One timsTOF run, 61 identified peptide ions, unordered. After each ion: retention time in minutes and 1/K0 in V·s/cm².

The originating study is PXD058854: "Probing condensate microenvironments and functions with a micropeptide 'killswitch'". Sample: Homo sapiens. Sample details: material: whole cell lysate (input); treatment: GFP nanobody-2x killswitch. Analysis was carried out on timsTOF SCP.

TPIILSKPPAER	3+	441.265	25.5	0.828
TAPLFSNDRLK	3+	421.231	26.8	0.744
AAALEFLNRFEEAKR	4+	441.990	40.9	0.759
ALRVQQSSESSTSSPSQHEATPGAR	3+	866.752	14.0	0.989
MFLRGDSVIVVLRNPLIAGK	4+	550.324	51.1	0.872
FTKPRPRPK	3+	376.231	10.7	0.736
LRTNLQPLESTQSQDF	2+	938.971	36.3	1.138
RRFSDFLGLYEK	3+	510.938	37.9	0.813
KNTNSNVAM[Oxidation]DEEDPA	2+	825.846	13.3	1.032
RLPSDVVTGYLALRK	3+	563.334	39.0	0.865
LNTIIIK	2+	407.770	29.7	0.745
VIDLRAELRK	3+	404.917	26.8	0.718
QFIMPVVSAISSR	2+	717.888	48.8	1.005
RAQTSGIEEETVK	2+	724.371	14.4	1.012
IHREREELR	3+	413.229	10.7	0.707
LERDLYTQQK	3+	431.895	14.9	0.728
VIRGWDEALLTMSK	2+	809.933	42.6	1.080
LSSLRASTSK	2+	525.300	12.2	0.888
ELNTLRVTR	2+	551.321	19.6	0.897
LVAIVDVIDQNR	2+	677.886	44.8	0.971
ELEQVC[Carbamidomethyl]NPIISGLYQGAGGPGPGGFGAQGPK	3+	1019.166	50.1	1.063
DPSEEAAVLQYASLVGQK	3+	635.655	48.0	0.912
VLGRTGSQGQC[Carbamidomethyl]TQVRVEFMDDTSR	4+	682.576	29.8	0.911
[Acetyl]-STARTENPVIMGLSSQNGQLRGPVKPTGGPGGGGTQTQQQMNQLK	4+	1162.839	38.2	1.237
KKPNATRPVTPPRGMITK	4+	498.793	14.9	0.867
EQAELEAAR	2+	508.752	14.4	0.850
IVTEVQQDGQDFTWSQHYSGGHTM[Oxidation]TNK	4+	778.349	29.7	0.969
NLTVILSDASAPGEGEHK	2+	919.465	35.2	1.179
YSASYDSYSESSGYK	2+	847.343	20.5	1.064
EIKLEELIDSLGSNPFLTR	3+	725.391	62.2	0.927
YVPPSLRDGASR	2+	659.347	18.8	0.966
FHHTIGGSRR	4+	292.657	10.5	0.643
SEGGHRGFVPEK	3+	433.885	12.5	0.786
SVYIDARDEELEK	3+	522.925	24.6	0.810
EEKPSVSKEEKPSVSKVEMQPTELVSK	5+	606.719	25.8	0.924
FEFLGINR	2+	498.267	41.7	0.836
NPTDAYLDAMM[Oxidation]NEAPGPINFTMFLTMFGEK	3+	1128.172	64.2	1.136
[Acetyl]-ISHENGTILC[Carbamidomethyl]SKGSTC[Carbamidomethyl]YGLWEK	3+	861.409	47.8	0.983
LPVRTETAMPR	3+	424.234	20.3	0.752
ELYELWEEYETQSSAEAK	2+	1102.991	46.6	1.227
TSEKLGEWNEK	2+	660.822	20.3	0.994
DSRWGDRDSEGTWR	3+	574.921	18.8	0.803
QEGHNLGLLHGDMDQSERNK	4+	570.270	20.5	0.852
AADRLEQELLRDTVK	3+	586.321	35.0	0.856
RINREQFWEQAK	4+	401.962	21.0	0.718
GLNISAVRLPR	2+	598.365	35.6	0.955
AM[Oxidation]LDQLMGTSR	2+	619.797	29.6	0.923
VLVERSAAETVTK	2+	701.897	18.1	1.014
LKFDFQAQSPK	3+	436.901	29.9	0.777
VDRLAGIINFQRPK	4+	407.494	34.7	0.751
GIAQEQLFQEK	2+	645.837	30.2	0.960
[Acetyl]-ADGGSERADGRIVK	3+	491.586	14.0	0.784
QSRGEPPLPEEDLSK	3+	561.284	24.1	0.815
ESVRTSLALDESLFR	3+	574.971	41.9	0.811
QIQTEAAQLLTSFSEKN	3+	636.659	48.2	0.904
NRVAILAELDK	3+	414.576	34.3	0.728
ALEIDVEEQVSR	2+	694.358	33.5	0.979
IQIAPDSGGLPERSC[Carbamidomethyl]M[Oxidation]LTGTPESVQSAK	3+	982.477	33.6	1.032
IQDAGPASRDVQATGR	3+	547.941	14.3	0.812
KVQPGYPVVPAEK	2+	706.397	22.5	1.026
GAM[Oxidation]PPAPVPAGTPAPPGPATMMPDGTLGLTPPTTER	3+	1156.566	48.7	1.109